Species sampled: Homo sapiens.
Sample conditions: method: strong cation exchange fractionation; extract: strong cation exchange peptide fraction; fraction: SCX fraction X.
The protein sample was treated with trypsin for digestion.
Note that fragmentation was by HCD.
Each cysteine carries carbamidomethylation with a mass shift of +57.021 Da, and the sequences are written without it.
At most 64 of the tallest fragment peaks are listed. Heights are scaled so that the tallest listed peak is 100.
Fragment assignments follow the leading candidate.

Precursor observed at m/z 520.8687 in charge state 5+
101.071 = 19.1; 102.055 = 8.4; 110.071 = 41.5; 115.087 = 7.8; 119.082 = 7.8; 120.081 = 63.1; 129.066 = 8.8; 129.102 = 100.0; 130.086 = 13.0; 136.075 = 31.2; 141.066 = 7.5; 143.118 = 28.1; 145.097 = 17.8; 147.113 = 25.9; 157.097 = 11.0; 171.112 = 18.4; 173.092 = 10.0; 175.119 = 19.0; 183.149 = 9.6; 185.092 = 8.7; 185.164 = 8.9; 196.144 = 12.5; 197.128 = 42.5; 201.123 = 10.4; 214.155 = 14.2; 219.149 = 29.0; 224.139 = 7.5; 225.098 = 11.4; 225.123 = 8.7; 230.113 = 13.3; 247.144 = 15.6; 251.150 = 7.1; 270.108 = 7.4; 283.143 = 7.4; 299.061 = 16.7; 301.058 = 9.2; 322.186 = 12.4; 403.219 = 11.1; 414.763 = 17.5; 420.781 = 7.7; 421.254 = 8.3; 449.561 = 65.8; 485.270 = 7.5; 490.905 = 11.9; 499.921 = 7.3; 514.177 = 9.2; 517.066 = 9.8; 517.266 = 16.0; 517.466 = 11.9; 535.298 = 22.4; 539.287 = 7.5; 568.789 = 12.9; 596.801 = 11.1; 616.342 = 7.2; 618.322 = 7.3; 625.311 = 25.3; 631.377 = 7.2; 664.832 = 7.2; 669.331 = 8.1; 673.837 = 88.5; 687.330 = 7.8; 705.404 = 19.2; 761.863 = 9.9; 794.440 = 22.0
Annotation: y1 +R (175.119) | y2 +F (322.186) | y3 +V (421.254) | y4 +N (535.298) | y6 +GI (705.404) | y9 2+ +EDK (539.287) | y10 2+ +D (596.801) | y11 2+ +G (625.311) | y12 2+ +P (673.837) | y12 3+ (449.561) | y12-H2O 2+ (664.832) | b2-H2O (224.139) | b2-NH3 (225.123) | b10-H2O 2+ (568.789) | b11-H2O 2+ (618.322) | a1 (101.071) | a2 (214.155) | precursor-H2O 5+ (517.066) | precursor-NH3 5+ (517.266) | int GI-CO (143.118) | int GI (171.112) | int VP (197.128) | int VF-CO (219.149) | int TQ (230.113) | int VF (247.144) | int PGD (270.108) | int PGDED (514.177) | imm(E) (102.055) | imm(H) (110.071) | imm(F) (120.081) | precursor-NH3 5+ isotope (517.466)
Candidate: QLTQTTHTDKVPGDEDKGINVFR selected as M+1
Match probability: 0.90
Competing matches: none close
Mods: none; Chemical formula: C111H179N33O39; Theoretical neutral mass: 2598.3038 Da; Matched intensity: 59%; Observed mass: 2599.307 Da (M+1 peak)